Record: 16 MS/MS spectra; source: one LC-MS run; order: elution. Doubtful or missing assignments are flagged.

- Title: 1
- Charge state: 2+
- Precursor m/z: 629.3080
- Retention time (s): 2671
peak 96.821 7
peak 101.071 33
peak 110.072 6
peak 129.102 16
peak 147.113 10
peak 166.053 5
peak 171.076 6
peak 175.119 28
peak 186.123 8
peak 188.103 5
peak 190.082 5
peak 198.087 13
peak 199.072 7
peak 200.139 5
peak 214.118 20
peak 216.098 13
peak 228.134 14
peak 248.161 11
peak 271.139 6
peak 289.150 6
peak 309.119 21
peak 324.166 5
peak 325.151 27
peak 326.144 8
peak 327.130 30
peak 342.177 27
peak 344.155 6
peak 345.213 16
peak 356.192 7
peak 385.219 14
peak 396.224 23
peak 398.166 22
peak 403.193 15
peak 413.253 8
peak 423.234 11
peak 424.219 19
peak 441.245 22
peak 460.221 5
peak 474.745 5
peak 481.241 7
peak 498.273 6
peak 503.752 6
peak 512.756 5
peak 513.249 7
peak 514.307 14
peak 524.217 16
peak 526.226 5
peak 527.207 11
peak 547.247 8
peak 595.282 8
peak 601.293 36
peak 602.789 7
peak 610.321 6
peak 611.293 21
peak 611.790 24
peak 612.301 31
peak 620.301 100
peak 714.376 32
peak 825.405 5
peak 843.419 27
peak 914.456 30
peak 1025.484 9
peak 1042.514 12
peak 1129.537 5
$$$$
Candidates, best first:
* QSQAEISEHTK | 0.99
Peak annotations:
mz,ion
101.071,a1
110.072,immonium H
129.102,y1-H2O
147.113,y1
188.103,a2
198.087,b2-H2O
199.072,b2-NH3
216.098,b2
248.161,y2
326.144,b3-H2O
327.130,b3-NH3
344.155,b3
385.219,y3
398.166,b4-NH3
512.756,y9-H2O++
513.249,y9-NH3++
526.226,b5-H2O
527.207,b5-NH3
547.247,b10-H2O++
601.293,y5
620.301,precursor-H2O++
714.376,y6
825.405,y7-H2O
843.419,y7
914.456,y8
1025.484,y9-NH3
1042.514,y9
1129.537,y10

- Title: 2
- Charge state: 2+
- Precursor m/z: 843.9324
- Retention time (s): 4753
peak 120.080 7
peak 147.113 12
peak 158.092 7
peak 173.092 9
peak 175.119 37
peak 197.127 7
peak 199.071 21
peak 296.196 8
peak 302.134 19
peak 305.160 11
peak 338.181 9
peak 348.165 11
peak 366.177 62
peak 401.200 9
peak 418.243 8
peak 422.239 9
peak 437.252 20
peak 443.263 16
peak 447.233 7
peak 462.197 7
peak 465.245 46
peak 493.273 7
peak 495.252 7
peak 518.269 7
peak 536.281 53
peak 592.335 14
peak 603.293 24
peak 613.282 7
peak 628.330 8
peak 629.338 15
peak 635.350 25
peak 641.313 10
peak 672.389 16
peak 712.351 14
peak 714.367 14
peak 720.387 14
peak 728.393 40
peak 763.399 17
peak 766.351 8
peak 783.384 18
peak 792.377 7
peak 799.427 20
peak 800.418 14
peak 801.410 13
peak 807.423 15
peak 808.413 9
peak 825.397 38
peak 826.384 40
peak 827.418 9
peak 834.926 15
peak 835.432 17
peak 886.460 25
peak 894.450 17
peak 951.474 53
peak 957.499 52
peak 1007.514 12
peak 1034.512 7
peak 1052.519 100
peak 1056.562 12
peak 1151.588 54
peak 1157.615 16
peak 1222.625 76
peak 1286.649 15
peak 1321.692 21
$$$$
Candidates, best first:
* TAEVETVASAPTSPAQK | 0.99
Peak annotations:
mz,ion
147.113,y1
173.092,b2
302.134,b3
401.200,b4
443.263,y4
613.282,b6-H2O
712.351,b7-H2O
728.393,y7
783.384,b8-H2O
799.427,y8
834.926,precursor-H2O++
835.432,precursor-H2O++ isotope
886.460,y9
957.499,y10
1056.562,y11
1157.615,y12
1286.649,y13

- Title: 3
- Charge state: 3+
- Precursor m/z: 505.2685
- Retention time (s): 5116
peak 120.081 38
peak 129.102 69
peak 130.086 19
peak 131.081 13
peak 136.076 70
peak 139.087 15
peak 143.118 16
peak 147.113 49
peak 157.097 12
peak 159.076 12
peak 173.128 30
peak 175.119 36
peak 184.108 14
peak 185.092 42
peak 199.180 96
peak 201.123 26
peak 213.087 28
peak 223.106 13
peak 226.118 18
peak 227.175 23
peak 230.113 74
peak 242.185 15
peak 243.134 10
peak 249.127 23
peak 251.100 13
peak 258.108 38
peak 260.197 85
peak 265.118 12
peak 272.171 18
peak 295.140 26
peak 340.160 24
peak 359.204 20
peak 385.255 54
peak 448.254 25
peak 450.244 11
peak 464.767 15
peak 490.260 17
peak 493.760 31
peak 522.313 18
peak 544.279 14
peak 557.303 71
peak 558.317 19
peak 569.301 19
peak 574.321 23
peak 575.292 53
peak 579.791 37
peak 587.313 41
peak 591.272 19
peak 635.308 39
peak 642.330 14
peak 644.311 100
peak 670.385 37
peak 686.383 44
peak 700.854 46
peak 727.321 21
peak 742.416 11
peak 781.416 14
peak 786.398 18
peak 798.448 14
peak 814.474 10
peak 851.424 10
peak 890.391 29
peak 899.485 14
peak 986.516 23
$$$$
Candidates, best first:
* LLEDDNKVT[+27.9949]VSPR | 0.85
* other | 0.15
Peak annotations:
mz,ion
175.119,y1
199.180,a2
227.175,b2
272.171,y2
359.204,y3
464.767,y8++
569.301,y5-H2O
579.791,y10++
587.313,y5
635.308,y11-H2O++
644.311,y11++
686.383,y6
700.854,y12++
814.474,y7

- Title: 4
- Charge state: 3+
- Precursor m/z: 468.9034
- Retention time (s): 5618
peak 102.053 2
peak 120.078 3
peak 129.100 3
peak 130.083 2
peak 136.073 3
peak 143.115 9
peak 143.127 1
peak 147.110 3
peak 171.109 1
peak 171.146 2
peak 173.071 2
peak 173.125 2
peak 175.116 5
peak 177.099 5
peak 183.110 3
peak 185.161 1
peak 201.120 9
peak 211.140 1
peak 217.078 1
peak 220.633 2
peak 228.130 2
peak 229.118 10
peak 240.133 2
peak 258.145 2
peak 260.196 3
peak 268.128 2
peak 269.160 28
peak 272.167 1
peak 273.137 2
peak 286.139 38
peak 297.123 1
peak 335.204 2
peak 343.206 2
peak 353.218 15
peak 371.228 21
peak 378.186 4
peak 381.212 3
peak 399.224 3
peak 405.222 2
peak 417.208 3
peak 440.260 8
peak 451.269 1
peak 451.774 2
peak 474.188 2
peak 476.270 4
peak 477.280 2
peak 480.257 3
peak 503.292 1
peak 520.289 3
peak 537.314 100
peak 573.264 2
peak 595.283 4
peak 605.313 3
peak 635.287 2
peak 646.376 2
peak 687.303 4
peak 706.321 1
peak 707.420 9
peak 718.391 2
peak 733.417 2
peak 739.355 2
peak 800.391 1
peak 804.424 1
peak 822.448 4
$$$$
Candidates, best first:
* SDRDVNLESQ[+0.9840]LK | 0.85
* other | 0.15
Peak annotations:
mz,ion
260.196,y2
371.228,y3-H2O
474.188,b4
476.270,y4
573.264,b5
605.313,y5
687.303,b6
718.391,y6
800.391,b7

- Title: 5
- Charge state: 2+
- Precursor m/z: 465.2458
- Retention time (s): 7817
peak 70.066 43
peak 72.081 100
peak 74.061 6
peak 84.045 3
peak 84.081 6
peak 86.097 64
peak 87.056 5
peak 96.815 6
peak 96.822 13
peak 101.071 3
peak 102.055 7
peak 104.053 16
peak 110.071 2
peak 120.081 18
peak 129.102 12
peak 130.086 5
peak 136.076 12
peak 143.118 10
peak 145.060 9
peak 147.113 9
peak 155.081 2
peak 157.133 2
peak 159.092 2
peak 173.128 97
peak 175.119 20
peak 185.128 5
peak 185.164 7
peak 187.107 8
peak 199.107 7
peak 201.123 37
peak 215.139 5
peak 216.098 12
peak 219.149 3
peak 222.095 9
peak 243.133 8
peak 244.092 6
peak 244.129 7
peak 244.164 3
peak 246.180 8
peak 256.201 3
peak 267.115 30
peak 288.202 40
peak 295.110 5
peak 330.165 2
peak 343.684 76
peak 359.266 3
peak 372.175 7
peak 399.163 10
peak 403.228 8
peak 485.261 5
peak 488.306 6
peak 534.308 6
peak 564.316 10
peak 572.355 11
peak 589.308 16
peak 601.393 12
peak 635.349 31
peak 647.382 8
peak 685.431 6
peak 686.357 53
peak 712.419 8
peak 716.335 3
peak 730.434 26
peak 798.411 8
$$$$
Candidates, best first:
* SGVPWDLR | 0.99
Peak annotations:
mz,ion
70.066,immonium P
72.081,immonium V
86.097,immonium L/I
145.060,b2
159.092,immonium W
175.119,y1
244.129,b3
288.202,y2
343.684,y5++
399.163,PWD internal
403.228,y3
589.308,y4
686.357,y5

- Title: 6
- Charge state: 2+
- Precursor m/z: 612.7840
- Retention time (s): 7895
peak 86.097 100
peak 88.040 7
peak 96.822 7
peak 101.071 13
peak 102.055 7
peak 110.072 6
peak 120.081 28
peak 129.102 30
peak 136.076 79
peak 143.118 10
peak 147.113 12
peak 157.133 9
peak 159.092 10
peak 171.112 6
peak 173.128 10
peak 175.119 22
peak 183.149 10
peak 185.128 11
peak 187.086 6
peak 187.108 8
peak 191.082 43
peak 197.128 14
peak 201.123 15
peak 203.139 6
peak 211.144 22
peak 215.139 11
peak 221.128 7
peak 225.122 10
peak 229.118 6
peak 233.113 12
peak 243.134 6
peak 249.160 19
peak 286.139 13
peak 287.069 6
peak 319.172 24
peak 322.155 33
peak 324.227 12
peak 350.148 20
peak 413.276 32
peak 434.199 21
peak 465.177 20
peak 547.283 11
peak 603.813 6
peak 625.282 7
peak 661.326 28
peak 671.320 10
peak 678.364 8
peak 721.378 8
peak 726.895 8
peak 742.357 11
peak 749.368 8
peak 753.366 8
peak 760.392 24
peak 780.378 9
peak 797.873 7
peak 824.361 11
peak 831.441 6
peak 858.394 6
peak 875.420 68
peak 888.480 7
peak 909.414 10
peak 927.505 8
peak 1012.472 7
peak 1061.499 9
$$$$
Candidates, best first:
* YWDVNLN[+0.9840]GSR | 0.99
Peak annotations:
mz,ion
86.097,immonium L/I
88.040,immonium D
136.076,immonium Y
159.092,immonium W
175.119,y1
201.123,LN[+0.9840]-CO internal
229.118,LN[+0.9840] internal
286.139,LN[+0.9840]G internal
319.172,y3
322.155,a2
350.148,b2
434.199,y4
465.177,b3
547.283,y5
661.326,y6
760.392,y7
858.394,y8-NH3
875.420,y8
1061.499,y9

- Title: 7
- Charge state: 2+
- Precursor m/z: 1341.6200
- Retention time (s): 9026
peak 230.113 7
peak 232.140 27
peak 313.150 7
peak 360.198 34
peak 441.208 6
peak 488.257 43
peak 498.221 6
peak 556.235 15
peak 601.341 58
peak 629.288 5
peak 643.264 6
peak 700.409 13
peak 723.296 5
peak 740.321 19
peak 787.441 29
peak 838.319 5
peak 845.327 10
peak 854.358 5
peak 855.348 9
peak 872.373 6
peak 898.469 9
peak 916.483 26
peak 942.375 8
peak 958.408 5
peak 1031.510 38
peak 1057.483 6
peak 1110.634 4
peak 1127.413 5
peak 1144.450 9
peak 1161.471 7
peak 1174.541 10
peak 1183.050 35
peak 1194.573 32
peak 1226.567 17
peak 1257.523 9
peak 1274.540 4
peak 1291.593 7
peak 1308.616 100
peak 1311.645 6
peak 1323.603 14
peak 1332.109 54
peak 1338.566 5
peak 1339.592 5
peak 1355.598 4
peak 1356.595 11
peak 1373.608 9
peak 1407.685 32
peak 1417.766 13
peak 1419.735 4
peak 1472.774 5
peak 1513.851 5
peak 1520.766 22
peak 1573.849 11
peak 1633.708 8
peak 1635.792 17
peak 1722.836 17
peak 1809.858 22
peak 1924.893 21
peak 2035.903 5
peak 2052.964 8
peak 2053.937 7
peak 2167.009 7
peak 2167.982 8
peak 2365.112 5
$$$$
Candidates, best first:
* QTSPTNQDSSDLVNYDESVLQQGR via the M+1 peak | 0.99
Peak annotations:
mz,ion
230.113,b2
232.140,y2
313.150,PTN internal
360.198,y3
441.208,PTNQ internal
488.257,y4
498.221,b5-NH3
556.235,PTNQD internal
601.341,y5
629.288,b6
643.264,PTNQDS internal
700.409,y6
740.321,b7-NH3
787.441,y7
854.358,b8-H2O
855.348,b8-NH3
872.373,b8
898.469,y8-H2O
916.483,y8
942.375,b9-NH3
1031.510,y9
1161.471,b11
1174.541,y21-NH3++
1183.050,y21++
1194.573,y10
1226.567,y22++
1257.523,b12-NH3
1274.540,b12
1291.593,y11-NH3
1308.616,y11
1332.109,precursor-H2O++
1355.598,b13-H2O
1356.595,b13-NH3
1373.608,b13
1407.685,y12
1520.766,y13
1633.708,b15-NH3
1635.792,y14
1722.836,y15
1809.858,y16
1924.893,y17
2035.903,y18-NH3

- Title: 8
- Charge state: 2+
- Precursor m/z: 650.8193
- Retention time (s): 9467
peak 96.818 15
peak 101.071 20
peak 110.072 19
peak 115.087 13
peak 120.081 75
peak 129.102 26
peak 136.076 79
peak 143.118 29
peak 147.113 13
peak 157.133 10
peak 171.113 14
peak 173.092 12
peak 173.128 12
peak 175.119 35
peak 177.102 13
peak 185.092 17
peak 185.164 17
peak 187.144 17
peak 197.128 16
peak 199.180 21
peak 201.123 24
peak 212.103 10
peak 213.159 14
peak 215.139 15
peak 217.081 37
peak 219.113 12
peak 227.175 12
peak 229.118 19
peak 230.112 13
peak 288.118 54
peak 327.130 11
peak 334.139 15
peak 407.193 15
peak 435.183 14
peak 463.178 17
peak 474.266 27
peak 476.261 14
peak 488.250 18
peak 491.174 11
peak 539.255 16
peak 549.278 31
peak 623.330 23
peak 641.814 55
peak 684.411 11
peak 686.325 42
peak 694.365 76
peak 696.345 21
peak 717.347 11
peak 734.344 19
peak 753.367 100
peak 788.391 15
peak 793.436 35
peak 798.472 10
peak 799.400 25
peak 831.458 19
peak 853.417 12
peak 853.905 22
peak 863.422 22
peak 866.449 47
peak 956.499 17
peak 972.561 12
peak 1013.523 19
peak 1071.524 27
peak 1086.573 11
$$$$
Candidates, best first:
* QTDYVAFRPFG | 0.99
Peak annotations:
mz,ion
101.071,a1
120.081,immonium F
136.076,immonium Y
212.103,b2-H2O
230.112,b2
327.130,b3-H2O
476.261,y4
491.174,b4-NH3
623.330,y5
641.814,precursor-H2O++
694.365,y6
793.436,y7
956.499,y8
1071.524,y9

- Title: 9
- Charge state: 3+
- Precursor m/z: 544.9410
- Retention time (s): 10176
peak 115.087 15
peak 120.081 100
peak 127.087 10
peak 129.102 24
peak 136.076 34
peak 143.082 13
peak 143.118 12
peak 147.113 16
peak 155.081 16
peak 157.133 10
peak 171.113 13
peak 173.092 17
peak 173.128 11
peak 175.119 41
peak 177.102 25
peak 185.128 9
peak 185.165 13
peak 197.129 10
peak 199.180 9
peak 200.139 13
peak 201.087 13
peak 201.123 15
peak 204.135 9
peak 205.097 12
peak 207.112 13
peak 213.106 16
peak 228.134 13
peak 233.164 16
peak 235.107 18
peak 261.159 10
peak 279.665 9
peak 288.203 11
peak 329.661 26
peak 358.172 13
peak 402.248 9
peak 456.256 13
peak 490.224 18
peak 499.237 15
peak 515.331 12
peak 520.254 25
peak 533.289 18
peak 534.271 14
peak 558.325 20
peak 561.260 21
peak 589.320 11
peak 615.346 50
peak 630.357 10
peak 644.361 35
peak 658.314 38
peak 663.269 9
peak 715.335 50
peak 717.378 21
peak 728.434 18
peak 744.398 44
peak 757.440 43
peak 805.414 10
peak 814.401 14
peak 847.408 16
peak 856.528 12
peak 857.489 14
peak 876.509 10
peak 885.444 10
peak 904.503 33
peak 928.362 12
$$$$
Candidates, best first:
* GFNIDSLAVGPAEADR via the M+1 peak | 0.99
Peak annotations:
mz,ion
120.081,immonium F
175.119,y1
177.102,a2
205.097,b2
228.134,AVG internal
329.661,y6++
358.172,y7++
490.224,y4
534.271,y11-H2O++
561.260,y5
658.314,y6
715.335,y7
814.401,y8
885.444,y9

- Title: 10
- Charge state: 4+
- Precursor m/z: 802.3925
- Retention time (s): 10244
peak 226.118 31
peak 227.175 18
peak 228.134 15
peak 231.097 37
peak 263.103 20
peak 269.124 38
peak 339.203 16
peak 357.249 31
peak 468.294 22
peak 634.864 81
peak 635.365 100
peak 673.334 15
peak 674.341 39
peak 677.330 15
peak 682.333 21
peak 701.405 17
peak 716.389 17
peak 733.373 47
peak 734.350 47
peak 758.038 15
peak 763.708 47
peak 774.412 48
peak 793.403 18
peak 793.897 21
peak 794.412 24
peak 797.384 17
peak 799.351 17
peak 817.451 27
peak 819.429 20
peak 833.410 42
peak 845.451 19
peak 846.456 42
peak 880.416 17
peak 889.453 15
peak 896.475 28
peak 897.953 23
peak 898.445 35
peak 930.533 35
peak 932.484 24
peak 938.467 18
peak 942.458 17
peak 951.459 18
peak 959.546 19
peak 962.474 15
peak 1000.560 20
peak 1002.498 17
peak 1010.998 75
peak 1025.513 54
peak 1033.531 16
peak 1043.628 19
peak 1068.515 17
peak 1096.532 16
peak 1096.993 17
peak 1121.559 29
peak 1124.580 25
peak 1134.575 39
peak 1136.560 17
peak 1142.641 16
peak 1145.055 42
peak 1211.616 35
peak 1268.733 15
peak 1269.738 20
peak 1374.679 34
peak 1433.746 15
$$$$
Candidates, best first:
* WDAETLTVPGNPEGTQVTFSEQEINTGRK via the M+2 peak | 0.60
* other | 0.40
Peak annotations:
mz,ion
269.124,PGN internal
674.341,y18+++
763.708,y21+++
797.384,precursor-H2O++++
817.451,y7
897.953,y16++
962.474,y17++
1010.998,y18++
1096.532,y20++
1145.055,y21++

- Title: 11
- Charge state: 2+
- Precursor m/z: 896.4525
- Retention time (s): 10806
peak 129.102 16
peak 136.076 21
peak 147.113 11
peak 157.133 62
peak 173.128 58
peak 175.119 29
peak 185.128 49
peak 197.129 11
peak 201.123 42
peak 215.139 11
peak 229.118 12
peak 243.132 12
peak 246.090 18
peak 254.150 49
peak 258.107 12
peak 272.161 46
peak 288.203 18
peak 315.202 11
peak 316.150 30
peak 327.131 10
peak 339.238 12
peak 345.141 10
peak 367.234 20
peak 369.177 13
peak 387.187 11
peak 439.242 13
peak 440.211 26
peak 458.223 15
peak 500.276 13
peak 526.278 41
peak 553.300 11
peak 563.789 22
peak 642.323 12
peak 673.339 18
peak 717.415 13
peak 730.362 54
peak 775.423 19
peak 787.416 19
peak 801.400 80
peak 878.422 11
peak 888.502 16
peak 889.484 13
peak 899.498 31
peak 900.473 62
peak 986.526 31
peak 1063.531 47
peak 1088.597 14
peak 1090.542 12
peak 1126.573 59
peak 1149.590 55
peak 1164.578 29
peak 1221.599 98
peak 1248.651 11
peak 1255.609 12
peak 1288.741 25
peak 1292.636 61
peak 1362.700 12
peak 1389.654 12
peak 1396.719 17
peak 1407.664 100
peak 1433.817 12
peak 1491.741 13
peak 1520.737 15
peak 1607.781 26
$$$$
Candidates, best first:
* WLENVYSPNLATDLR via the M+1 peak | 0.85
* other | 0.15
Peak annotations:
mz,ion
136.076,immonium Y
175.119,y1
288.203,y2
642.323,b5
673.339,y12-NH3++
899.498,y8
986.526,y9
1149.590,y10
1248.651,y11
1362.700,y12
1491.741,y13

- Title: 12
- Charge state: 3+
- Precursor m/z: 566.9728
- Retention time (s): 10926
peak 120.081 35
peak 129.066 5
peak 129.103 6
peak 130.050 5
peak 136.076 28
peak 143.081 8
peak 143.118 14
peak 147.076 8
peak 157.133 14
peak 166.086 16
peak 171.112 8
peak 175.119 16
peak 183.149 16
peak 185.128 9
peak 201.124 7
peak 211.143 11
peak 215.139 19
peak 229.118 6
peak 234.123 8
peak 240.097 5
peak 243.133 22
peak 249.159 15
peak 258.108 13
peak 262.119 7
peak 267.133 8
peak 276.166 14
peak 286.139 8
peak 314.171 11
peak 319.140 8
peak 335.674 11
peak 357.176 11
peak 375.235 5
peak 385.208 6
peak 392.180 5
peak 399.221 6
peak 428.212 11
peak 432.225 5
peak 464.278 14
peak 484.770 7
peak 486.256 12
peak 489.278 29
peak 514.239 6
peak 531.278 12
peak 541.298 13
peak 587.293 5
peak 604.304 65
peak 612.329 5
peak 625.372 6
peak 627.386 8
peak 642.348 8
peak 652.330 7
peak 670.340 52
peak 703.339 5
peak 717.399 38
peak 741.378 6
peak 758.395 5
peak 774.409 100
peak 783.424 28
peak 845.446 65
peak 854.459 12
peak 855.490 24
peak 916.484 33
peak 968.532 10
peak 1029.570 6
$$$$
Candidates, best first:
* LEAAEK[+27.9949]LAAGLDNVTR | 0.90
Peak annotations:
mz,ion
129.066,AG internal
143.081,AA internal
143.118,GL-CO internal
157.133,LA-CO internal
171.112,GL internal
175.119,y1
185.128,LA internal
201.124,VT internal
215.139,a2
229.118,LD internal
243.133,b2
276.166,y2
286.139,EK[+27.9949] internal
314.171,b3
335.674,b6++
357.176,AEK[+27.9949] internal
375.235,y3
385.208,b4
399.221,EK[+27.9949]L internal
428.212,AAEK[+27.9949] internal
489.278,y4
604.304,y5
642.348,a6
652.330,b6-H2O
670.340,b6
774.409,y7
783.424,b7
845.446,y8
854.459,b8
916.484,y9
1029.570,y10

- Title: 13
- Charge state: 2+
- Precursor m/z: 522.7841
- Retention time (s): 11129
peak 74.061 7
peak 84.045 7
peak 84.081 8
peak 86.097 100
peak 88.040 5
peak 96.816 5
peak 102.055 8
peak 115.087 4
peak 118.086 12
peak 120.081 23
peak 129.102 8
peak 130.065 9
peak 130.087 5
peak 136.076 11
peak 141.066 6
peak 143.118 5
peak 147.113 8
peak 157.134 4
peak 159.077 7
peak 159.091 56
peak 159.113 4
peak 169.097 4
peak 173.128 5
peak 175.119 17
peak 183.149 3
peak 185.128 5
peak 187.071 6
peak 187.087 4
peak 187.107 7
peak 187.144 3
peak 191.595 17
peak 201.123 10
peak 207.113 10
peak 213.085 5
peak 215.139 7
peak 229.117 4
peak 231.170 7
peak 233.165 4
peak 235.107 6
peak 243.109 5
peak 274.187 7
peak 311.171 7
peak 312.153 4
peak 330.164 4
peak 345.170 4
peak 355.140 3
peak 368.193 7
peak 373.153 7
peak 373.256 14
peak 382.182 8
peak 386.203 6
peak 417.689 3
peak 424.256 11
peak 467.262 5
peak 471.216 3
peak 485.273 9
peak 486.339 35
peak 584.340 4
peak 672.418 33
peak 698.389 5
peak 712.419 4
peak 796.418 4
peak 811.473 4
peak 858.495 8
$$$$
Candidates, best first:
* ADWWLVVR | 0.99
Peak annotations:
mz,ion
86.097,immonium L/I
88.040,immonium D
159.077,a2
159.091,immonium W
175.119,y1
187.071,b2
274.187,y2
355.140,b3-H2O
373.153,b3
373.256,y3
486.339,y4
672.418,y5
858.495,y6

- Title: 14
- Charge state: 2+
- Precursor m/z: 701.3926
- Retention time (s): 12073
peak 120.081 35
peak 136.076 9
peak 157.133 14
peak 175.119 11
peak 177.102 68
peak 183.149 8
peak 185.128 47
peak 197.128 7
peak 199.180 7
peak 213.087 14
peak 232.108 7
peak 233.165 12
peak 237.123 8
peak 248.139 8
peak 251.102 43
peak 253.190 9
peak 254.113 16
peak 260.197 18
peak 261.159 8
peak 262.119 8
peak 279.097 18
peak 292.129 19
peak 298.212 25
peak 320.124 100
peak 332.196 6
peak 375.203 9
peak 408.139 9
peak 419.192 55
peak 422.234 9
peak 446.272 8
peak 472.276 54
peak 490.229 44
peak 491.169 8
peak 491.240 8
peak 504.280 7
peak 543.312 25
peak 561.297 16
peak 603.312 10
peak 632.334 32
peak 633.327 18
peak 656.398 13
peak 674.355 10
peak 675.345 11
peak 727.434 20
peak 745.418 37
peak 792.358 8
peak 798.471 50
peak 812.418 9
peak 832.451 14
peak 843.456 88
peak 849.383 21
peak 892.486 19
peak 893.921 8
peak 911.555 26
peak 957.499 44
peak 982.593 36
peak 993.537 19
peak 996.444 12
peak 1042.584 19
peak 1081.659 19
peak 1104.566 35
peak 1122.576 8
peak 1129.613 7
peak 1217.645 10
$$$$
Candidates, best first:
* IALFNPIETIS[+27.9949]R | 0.55
* IALFNPIET[+27.9949]ISR | 0.35
Peak annotations (best match):
mz,ion
120.081,immonium F
157.133,a2
175.119,y1
185.128,b2
298.212,b3
332.196,ALF internal
375.203,LFN internal
422.234,y7++
504.280,y4
843.456,y7
957.499,y8
1104.566,y9
1217.645,y10

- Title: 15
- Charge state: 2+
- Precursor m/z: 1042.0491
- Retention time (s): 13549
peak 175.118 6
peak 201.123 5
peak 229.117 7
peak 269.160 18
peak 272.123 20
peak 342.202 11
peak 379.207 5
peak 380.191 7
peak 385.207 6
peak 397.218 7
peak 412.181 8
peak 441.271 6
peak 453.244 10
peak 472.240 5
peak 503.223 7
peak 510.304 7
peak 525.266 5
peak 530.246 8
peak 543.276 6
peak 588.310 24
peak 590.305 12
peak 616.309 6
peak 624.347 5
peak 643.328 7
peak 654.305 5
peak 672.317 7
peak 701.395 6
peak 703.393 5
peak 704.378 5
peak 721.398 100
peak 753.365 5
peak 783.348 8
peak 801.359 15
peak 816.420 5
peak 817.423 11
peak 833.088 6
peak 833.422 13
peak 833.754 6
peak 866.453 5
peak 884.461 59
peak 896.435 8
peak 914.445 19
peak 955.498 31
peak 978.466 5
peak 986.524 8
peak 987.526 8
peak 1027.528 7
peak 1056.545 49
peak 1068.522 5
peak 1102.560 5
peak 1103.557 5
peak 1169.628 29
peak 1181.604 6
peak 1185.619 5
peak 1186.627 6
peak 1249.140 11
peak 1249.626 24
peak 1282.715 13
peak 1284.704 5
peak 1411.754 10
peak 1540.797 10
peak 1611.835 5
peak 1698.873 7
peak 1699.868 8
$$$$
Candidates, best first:
* DLLVLDEVQAGLDIPSTQR via the M+1 peak | 0.60
* other | 0.40
Peak annotations:
mz,ion
175.118,y1
201.123,a2
229.117,b2
342.202,b3
441.271,b4
588.310,y5
701.395,y6
816.420,y7
817.423,y7 isotope
986.524,y9
987.526,y9 isotope
1185.619,y11
1186.627,y11 isotope

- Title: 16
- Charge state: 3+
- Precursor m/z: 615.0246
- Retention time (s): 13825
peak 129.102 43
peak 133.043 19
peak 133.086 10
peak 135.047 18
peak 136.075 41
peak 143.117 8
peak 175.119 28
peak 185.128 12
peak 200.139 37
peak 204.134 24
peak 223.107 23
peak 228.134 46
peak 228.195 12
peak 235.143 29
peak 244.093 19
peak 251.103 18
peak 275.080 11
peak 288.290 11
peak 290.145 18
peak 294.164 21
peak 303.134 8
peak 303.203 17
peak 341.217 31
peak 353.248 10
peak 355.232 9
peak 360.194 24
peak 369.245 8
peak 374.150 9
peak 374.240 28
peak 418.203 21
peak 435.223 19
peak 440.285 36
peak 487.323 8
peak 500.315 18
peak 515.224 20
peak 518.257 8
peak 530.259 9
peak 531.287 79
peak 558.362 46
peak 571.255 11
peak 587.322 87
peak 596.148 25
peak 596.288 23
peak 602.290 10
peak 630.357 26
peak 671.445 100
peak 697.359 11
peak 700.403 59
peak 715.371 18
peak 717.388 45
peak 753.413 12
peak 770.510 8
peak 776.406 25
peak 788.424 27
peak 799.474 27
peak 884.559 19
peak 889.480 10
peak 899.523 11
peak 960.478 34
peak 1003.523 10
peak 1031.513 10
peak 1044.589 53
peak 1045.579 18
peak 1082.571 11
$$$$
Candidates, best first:
* [+57.0215]-VALVM[+15.9949]IVC[+57.0215]NVIAIAVGK | 0.70
* other | 0.30
Peak annotations:
mz,ion
129.102,a1
133.043,immonium C(cam)
185.128,AL internal
200.139,a2
204.134,y2
228.134,b2
275.080,C[+57.0215]N internal
303.203,y3
341.217,b3
355.232,AIAV internal
360.194,LVM[+15.9949] internal
374.150,VC[+57.0215]N internal
374.240,y4
440.285,b4
487.323,y5
558.362,y6
587.322,b5
671.445,y7
700.403,b6
770.510,y8
799.474,b7
884.559,y9
1044.589,y10

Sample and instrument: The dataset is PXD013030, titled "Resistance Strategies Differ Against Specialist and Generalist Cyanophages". Enzyme used for proteolysis: trypsin. MS2 spectra: HCD, acquired on Q Exactive.